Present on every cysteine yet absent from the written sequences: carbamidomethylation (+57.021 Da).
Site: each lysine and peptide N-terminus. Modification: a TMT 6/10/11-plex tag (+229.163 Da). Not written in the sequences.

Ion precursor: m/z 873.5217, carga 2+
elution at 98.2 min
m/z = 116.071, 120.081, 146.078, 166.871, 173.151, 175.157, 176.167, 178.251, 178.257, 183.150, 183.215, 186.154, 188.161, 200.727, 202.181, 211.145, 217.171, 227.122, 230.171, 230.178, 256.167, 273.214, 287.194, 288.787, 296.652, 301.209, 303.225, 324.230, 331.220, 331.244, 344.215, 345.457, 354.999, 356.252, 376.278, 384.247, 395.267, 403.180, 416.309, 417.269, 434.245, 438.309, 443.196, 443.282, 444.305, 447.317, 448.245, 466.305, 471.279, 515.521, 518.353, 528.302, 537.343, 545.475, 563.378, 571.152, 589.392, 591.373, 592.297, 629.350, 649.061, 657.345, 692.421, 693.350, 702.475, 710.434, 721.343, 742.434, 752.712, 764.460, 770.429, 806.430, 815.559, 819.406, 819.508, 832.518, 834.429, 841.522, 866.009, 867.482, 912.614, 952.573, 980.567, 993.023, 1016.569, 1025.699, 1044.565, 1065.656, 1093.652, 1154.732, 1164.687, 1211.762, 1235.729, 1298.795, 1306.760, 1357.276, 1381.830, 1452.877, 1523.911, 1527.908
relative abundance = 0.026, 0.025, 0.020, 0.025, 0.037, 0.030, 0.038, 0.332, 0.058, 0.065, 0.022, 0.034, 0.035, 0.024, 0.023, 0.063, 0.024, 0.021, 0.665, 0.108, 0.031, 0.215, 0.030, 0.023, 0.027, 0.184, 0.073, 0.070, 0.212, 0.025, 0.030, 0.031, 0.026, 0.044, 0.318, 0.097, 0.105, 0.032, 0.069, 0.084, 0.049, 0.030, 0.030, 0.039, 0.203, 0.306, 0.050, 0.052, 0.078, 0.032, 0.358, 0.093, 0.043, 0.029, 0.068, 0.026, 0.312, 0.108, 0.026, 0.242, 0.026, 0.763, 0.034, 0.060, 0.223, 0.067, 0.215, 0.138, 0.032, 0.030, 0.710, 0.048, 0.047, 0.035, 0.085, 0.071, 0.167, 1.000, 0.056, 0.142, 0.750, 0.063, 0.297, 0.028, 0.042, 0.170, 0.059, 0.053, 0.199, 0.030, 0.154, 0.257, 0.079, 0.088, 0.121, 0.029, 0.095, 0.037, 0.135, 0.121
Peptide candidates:
1. AM[Oxidation]SGELPLLAAAK: 99%
PTMs: oxidation on M2 | Calculated mass: 1745.0163 Da | Share of listed intensity explained: 71% | From protein: Acyl-CoA dehydrogenase domain protein (Dhaf_4530, B8FWN3) | Position in protein: 419-431 | Organism: Desulfitobacterium hafniense | Observed mass: 1745.029 Da
Ion assignments:
mz,ion
376.28,y1
447.32,y2
518.35,y3
589.39,y4
702.48,y5
815.56,y6
912.61,y7
1025.70,y8
1154.73,y9
1211.76,y10
1298.80,y11
301.21,b1
448.25,b2
592.30,b4
721.34,b5
834.43,b6
1044.57,b8
1381.83,y12-CH4SO
384.25,b2-CH4SO
471.28,b3-CH4SO
528.30,b4-CH4SO
657.35,b5-CH4SO
770.43,b6-CH4SO
867.48,b7-CH4SO
980.57,b8-CH4SO
1093.65,b9-CH4SO
1164.69,b10-CH4SO
1235.73,b11-CH4SO
1306.76,b12-CH4SO
273.21,a1
693.35,a5
806.43,a6
1016.57,a8
841.52,parent-CH4SO^2
256.17,internal LAA
324.23,internal LPL
395.27,internal PLLA
466.31,internal PLLAA
537.34,internal PLLAAA
230.17,cleaved tag

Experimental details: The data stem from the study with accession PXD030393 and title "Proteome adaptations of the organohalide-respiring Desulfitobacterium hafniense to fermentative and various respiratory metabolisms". In terms of species, the sample is from Desulfitobacterium hafniense DCB-2. Sample details: strain: DCB-2; material: cells; extract: OFF-Gel peptide fraction; fraction: 07. Peptides were produced with trypsin as the protease. The mass spectrometer used was Orbitrap Fusion Lumos, with HCD as the fragmentation method.